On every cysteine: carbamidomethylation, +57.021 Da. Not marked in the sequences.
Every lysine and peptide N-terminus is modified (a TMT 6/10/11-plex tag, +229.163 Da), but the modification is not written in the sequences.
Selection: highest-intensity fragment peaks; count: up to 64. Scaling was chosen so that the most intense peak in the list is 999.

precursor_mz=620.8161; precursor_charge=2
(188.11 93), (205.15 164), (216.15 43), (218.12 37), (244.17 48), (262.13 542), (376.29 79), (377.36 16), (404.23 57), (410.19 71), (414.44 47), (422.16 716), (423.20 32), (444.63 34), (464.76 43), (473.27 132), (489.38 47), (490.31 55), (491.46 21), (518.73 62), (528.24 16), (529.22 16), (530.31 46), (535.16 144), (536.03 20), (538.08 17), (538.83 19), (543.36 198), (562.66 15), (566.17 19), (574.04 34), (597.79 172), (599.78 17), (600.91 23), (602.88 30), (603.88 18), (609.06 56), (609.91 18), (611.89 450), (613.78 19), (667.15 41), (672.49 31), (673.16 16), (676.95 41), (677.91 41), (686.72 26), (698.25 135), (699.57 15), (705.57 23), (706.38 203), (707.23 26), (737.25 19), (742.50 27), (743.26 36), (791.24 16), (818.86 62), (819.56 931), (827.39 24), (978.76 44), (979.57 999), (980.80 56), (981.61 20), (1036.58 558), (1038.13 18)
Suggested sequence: ALEYLCGW
Assignment confidence: confident, 99%
Molecular formula: C55[13C]4H86N11[15N]O15S
Monoisotopic mass: 1239.6161 Da
Intensity explained: 76%
Cleavages seen: 6 of 7
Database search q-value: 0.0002
From protein: Nuclear pore complex protein Nup53 (PAPYR_3966, A0ABQ8UN55)
Taxon: Paratrimastix pyriformis
Stretches of unproven order: A1-L2
Marked peaks:
205.15,y1
262.13,y2
422.16,y3
535.16,y4
698.25,y5
827.39,y6
414.44,b2
543.36,b3
706.38,b4
819.56,b5
979.57,b6
1036.58,b7
188.11,y1-NH3
244.17,y2-H2O
404.23,y3-H2O
611.89,p-H2O²⁺
423.20,y3 13C
536.03,y4 13C
707.23,b4 13C

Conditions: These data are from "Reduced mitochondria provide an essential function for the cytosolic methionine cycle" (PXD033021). Origin (species): Paratrimastix pyriformis. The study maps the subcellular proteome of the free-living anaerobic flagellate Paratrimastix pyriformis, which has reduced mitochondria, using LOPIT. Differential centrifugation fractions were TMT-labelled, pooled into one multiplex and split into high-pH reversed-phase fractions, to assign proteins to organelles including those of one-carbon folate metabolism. The sample: material: cells; tmt channels: differential centrifugation subcellular fractions (LOPIT). Proteolysis was carried out with trypsin. Fragmentation was carried out by CID, with Orbitrap Fusion as the instrument. Fragments were measured at unit resolution, so match them within 0.5 m/z.